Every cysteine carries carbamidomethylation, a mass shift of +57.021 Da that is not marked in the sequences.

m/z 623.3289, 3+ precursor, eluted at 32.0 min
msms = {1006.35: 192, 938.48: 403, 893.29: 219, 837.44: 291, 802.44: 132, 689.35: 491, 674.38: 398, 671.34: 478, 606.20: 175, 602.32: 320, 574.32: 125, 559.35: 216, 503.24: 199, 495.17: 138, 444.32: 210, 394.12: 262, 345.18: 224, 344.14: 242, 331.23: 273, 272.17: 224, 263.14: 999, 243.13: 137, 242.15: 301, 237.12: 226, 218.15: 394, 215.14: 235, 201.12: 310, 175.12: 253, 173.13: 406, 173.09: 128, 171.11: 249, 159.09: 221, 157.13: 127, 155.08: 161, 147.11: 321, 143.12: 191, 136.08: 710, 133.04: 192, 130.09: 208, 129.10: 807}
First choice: KTDTGVSLQTYDDLLAK
Certainty: almost certain
PTMs: none
Monoisotopic mass: 1866.9575 Da
Precursor error: +4.0 ppm
Intensity explained: 63%
Bond coverage: 13 of 16
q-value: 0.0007
Observed mass: 1866.965 Da
Peptide ends: one end was not made by the enzyme
Order not fixed by the main ion series: K1-D3, T4-G5
Peak assignments: {"y1-H2O": 129.10, "y1-NH3": 130.09, "Y immonium": 136.08, "y1": 147.11, "b3^2+": 173.09, "y2-NH3": 201.12, "y2": 218.15, "internal LQ": 242.15, "y3": 331.23, "internal DDL": 344.14, "b3": 345.18, "internal YDD": 394.12, "y4": 444.32, "b5": 503.24, "y5": 559.35, "a6": 574.32, "b6": 602.32, "b7-H2O": 671.34, "y6": 674.38, "b7": 689.35, "b8": 802.44, "y7": 837.44, "y8": 938.48}

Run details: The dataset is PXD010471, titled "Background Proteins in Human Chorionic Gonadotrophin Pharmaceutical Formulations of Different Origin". The sample under study is from Homo sapiens. Protease used: trypsin. Instrument used: Q Exactive. Fragmentation used: HCD.